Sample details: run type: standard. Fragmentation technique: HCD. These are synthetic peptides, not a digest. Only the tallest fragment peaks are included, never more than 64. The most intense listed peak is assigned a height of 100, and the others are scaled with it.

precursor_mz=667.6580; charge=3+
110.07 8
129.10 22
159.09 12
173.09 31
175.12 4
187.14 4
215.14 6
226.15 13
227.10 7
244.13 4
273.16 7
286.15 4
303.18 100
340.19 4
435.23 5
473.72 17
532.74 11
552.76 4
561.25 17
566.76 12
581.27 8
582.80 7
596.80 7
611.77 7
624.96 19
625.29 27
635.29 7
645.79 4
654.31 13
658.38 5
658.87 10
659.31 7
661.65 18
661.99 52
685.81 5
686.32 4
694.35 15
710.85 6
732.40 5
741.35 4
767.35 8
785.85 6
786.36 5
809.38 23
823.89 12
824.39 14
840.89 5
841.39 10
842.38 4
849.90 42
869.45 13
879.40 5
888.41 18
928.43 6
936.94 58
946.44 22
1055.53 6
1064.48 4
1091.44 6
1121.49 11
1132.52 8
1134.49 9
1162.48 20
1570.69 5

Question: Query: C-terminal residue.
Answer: R (arginine).

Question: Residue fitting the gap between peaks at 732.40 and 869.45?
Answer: gap=137.05; residue=histidine (H); residue mass=137.06

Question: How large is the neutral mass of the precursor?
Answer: In daltons, 1999.952, from (m/z − 1.00728) × 3.

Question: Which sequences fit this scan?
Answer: KPEIYTHWHDLYDQR
Confidence: confident
Other candidates: none

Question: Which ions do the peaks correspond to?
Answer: 110.07 is imm. H, 159.09 is imm. W, 175.12 is y1, 226.15 is b2, 227.10 is PE internal, 286.15 is y2-NH3, 303.18 is y2, 340.19 is PEI internal, 435.23 is b7++, 473.72 is y7++, 566.76 is y8++, 581.27 is y4, 596.80 is b9++, 624.96 is y14+++, 625.29 is y14+++ 13C, 635.29 is y9++, 645.79 is b10-NH3++, 654.31 is b10++, 661.65 is precursor-H2O+++, 661.99 is precursor-NH3+++, 685.81 is y10++, 694.35 is y5, 710.85 is b11++, 732.40 is b6, 767.35 is y11++, 809.38 is y6, 823.89 is y12++, 824.39 is y12++ 13C, 840.89 is b13-H2O++, 841.39 is b13-NH3++, 849.90 is b13++, 869.45 is b7, 879.40 is y13-H2O++, 888.41 is y13++, 928.43 is y7-H2O, 936.94 is y14++, 946.44 is y7, 1055.53 is b8, 1132.52 is y8